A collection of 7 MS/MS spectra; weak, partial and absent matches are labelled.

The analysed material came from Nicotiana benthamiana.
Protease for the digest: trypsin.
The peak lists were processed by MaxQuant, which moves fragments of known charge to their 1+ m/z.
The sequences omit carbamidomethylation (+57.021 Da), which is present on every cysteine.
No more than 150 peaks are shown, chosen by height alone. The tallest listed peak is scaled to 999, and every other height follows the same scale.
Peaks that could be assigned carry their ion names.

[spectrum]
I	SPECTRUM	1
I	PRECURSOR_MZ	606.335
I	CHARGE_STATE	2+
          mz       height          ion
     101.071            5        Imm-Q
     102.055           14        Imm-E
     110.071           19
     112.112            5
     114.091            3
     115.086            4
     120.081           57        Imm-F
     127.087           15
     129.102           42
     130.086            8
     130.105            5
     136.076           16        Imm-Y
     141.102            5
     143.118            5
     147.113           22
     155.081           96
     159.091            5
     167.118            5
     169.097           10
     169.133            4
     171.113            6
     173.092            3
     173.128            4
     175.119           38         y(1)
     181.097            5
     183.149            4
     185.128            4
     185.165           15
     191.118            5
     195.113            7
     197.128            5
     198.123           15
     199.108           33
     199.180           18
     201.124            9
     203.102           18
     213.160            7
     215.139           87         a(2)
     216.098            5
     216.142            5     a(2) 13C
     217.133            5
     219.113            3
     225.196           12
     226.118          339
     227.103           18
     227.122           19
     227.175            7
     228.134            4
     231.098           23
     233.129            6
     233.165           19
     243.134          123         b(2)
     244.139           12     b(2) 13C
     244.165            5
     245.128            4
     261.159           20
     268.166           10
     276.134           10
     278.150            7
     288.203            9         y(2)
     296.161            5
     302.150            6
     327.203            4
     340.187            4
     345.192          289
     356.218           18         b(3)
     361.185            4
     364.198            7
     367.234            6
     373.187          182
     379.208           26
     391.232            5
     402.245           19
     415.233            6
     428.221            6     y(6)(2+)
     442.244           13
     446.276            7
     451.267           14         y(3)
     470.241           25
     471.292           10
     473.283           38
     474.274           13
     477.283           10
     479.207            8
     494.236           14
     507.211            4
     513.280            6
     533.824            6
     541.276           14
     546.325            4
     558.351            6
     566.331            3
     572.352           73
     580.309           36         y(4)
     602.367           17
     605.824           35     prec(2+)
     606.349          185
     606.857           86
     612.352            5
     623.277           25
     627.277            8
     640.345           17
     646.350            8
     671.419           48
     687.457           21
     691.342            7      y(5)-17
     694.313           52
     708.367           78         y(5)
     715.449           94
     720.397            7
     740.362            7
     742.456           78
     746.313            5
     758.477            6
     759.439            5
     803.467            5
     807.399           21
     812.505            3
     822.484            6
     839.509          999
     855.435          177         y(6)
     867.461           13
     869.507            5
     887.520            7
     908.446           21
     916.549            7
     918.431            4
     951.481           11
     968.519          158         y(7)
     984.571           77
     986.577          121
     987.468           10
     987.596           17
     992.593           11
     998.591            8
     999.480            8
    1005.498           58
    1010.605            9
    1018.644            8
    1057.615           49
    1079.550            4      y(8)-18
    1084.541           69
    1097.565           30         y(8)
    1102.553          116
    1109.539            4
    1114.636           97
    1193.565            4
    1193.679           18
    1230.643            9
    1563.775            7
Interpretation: LEIFQEYIR selected as M+1 90%

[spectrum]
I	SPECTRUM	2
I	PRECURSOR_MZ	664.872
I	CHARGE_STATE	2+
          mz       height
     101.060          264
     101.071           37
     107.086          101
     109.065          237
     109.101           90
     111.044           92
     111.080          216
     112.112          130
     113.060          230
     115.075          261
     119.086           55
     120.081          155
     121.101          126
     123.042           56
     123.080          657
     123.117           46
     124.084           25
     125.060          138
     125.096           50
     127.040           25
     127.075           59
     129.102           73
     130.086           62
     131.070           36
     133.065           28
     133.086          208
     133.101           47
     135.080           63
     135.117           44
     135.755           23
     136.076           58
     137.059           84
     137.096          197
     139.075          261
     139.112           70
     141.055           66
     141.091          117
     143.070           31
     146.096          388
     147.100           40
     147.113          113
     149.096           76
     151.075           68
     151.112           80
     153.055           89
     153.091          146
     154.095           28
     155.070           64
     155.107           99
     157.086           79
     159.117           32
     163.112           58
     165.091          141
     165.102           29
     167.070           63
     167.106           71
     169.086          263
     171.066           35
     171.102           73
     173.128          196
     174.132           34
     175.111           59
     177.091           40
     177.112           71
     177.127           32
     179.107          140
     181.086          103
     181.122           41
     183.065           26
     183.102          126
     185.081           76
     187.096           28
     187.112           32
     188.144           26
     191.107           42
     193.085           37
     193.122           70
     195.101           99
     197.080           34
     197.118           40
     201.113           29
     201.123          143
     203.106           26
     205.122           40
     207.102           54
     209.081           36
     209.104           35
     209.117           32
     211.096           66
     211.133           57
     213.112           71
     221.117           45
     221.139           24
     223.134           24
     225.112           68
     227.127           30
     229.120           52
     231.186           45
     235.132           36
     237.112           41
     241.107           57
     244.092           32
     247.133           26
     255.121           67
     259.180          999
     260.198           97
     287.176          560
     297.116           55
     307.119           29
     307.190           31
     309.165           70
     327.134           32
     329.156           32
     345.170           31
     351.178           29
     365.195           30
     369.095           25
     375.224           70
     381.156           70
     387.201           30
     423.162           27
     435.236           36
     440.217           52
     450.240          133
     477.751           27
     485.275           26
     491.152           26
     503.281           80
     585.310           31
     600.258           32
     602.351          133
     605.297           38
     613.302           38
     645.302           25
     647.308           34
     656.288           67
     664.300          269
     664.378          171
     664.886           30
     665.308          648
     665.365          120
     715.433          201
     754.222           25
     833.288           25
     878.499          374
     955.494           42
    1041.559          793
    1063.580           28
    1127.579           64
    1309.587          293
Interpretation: no confident match

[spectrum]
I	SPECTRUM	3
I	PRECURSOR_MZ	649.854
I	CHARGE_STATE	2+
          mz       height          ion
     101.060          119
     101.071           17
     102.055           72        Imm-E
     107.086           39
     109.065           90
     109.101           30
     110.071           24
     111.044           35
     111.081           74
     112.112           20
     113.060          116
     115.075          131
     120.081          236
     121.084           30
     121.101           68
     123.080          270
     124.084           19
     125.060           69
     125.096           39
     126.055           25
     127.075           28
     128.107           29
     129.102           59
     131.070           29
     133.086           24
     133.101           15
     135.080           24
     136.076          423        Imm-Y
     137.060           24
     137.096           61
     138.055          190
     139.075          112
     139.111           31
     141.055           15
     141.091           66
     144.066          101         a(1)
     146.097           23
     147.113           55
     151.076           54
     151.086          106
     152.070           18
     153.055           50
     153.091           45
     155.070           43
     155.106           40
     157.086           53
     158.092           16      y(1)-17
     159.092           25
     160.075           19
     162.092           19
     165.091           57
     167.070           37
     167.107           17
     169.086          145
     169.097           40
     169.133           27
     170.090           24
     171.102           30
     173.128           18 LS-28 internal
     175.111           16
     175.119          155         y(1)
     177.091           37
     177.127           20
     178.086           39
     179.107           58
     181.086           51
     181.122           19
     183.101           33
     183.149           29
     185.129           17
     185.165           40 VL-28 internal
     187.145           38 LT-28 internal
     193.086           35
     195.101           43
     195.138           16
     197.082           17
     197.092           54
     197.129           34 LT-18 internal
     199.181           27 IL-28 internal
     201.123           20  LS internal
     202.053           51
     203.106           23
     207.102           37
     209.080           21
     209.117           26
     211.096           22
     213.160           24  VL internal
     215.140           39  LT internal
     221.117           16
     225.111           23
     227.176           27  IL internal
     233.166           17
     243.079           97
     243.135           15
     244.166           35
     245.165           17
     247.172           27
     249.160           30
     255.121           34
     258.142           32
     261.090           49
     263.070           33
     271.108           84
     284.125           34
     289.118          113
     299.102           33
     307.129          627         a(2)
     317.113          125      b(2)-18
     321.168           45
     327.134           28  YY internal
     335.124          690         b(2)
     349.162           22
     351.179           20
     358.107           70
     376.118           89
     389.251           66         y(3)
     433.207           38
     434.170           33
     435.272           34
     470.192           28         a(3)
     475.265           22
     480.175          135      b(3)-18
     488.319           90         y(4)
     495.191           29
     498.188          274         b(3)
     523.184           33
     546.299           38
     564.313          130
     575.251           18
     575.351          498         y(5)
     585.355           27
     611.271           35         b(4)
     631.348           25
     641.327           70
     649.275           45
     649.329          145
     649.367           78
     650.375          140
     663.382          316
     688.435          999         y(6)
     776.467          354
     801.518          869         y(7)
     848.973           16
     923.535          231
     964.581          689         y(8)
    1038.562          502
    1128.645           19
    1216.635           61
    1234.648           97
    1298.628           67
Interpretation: (ac)-EYYILSVLTR 70%

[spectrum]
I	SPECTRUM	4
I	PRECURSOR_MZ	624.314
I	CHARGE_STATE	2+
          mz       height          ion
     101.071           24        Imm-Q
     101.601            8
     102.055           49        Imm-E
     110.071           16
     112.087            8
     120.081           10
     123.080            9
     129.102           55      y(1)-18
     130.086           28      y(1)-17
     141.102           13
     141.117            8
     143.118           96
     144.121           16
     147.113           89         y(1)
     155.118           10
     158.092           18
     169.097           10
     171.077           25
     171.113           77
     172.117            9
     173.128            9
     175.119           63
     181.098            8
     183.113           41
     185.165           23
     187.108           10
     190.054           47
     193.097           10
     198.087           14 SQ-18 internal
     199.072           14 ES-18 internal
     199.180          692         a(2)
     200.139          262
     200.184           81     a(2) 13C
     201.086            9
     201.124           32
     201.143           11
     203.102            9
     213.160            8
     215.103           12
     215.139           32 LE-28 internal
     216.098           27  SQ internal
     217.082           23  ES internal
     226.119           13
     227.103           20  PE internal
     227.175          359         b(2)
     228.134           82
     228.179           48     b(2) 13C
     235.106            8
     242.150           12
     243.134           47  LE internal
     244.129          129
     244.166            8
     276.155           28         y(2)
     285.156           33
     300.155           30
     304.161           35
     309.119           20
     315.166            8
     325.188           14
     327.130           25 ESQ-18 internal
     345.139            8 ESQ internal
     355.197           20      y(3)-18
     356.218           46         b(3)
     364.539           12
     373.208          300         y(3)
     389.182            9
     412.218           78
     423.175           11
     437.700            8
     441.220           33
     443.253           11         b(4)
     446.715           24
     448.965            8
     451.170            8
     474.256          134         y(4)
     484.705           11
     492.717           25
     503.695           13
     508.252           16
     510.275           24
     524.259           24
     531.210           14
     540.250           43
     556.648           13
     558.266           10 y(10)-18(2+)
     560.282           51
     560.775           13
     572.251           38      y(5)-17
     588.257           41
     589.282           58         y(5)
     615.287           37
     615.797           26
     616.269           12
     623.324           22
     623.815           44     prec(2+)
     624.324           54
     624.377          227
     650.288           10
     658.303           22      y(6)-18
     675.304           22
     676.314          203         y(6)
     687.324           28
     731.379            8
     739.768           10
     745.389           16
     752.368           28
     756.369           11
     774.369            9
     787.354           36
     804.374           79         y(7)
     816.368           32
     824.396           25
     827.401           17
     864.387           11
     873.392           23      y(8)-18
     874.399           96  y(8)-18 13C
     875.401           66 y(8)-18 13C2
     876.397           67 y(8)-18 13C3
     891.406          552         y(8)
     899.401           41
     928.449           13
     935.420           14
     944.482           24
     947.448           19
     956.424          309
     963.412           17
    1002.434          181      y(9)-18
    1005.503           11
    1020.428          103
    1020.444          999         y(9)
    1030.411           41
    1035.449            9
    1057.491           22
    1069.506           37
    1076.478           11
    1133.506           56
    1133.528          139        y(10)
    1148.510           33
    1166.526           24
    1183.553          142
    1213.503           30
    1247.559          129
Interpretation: LLESQSDTPEK selected as M+1 99%

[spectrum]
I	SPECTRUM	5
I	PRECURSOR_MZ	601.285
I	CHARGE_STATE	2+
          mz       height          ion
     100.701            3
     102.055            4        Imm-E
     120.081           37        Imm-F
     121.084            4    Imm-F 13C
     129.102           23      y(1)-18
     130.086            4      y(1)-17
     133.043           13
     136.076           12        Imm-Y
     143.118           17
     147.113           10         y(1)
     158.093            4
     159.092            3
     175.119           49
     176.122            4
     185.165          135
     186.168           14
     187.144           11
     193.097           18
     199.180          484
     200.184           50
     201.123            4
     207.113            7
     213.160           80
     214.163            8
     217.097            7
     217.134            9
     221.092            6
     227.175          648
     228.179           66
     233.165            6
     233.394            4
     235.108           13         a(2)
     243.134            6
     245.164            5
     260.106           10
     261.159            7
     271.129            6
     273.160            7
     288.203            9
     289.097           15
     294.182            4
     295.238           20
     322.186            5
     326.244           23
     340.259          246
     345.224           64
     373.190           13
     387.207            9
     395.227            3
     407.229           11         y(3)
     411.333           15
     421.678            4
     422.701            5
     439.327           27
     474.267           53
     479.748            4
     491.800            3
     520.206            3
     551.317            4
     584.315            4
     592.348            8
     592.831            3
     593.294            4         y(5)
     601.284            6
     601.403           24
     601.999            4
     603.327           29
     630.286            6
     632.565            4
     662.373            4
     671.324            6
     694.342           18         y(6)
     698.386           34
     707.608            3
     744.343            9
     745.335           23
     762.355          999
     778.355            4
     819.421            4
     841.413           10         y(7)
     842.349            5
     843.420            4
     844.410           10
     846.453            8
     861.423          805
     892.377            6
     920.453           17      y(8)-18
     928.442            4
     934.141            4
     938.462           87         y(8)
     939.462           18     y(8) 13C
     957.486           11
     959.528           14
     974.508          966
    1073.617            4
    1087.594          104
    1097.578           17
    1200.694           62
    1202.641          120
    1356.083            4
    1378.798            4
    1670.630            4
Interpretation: FDPFTGEPYK selected as M+1 90%

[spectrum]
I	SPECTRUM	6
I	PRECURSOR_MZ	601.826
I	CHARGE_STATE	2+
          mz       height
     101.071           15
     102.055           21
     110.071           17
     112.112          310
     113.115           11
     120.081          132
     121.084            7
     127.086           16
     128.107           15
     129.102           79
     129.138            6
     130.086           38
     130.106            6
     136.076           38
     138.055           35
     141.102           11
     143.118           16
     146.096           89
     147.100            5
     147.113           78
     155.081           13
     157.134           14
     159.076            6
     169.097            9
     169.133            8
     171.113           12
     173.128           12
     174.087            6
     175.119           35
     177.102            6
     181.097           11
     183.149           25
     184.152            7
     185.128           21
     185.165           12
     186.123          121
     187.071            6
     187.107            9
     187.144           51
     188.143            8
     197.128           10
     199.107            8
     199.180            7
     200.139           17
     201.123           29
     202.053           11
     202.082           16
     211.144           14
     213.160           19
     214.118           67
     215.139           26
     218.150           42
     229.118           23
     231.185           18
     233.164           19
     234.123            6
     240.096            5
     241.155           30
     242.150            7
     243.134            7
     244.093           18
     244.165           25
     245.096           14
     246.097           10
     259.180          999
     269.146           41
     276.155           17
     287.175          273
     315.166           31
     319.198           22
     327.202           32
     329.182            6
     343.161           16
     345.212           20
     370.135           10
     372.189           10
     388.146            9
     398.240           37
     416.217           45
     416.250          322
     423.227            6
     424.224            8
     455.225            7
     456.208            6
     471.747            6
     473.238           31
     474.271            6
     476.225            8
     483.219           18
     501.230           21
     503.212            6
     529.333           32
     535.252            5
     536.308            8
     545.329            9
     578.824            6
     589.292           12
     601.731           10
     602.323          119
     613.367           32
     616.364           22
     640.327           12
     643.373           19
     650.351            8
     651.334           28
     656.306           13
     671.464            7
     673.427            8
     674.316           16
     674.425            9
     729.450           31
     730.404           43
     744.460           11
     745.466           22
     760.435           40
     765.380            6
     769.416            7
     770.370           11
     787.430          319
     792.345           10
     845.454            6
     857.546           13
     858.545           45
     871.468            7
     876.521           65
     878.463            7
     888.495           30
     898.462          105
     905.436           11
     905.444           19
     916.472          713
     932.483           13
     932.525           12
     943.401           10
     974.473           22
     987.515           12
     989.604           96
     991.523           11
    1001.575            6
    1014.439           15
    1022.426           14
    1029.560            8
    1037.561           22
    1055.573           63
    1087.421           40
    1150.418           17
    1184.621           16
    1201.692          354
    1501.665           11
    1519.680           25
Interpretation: unassigned

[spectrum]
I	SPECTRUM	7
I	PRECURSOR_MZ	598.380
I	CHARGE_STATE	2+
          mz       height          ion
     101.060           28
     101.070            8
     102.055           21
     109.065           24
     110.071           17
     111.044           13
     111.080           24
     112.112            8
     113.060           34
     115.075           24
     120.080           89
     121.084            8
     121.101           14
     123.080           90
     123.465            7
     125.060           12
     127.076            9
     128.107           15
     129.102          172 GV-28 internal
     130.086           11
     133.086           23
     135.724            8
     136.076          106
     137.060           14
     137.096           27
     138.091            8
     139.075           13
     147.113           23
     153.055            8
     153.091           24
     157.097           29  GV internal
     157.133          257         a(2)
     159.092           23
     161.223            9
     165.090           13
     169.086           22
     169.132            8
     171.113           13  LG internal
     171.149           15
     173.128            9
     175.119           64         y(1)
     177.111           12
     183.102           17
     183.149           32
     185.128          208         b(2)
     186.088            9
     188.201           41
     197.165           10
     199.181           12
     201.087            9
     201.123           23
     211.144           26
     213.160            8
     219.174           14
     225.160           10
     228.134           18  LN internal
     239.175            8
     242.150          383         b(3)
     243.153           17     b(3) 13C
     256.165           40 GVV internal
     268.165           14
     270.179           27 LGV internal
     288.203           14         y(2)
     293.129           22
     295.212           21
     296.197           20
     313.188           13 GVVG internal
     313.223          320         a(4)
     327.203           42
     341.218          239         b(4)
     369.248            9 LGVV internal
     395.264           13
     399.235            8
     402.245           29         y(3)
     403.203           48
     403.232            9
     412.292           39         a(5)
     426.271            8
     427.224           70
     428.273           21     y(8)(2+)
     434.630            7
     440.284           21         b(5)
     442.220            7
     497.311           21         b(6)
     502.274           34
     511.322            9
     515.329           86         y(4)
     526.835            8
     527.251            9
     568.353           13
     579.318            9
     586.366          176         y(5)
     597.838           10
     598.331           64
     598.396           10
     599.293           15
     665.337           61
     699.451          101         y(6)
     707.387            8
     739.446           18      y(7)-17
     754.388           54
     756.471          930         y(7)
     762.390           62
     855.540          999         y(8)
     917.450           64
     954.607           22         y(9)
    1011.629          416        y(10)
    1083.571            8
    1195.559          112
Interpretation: ALGVVGLALNLR 99%